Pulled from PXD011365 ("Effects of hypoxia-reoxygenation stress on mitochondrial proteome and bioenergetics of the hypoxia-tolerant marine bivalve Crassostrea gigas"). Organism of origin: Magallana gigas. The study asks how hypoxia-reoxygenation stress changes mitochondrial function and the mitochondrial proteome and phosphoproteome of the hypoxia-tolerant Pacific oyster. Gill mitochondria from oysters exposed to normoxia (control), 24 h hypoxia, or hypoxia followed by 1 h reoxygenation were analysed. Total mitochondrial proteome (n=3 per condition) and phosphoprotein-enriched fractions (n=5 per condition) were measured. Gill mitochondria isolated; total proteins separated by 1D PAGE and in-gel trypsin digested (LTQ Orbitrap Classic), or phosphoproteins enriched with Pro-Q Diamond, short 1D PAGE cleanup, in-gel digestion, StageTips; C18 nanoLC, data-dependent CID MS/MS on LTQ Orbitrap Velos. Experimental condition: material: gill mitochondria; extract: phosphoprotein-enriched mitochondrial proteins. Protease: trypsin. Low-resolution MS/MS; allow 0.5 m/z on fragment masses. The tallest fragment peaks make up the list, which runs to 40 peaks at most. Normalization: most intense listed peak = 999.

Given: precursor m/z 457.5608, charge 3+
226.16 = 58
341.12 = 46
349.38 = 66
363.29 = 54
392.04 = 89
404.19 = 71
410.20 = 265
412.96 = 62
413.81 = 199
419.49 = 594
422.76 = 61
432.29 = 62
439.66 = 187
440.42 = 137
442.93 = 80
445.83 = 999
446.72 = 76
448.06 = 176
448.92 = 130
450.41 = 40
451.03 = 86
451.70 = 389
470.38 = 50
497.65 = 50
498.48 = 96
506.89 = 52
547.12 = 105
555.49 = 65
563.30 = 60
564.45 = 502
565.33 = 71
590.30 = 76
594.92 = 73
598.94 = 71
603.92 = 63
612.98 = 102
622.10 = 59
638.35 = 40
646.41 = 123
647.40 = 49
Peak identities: b2-H2O = 226.16, b3-H2O = 341.12, b6^2 = 363.29, y6^2 = 392.04, y10^3 = 419.49, y3 = 432.29, y7^2 = 442.93, parent-H2O^3 = 451.70, y8^2 = 506.89, y4 = 547.12, b9^2 = 563.30, y9^2 = 564.45, b10^2 = 612.98, y5 = 646.41, y5 13C = 647.40
Top candidate: DKDQTHVDWVK, probability 99%
Modifications: none; Calculated monoisotopic mass: 1369.6626 Da; Cleavages seen: 10 of 10; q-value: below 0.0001; Observed mass: 1369.661 Da; Order taken from the database: none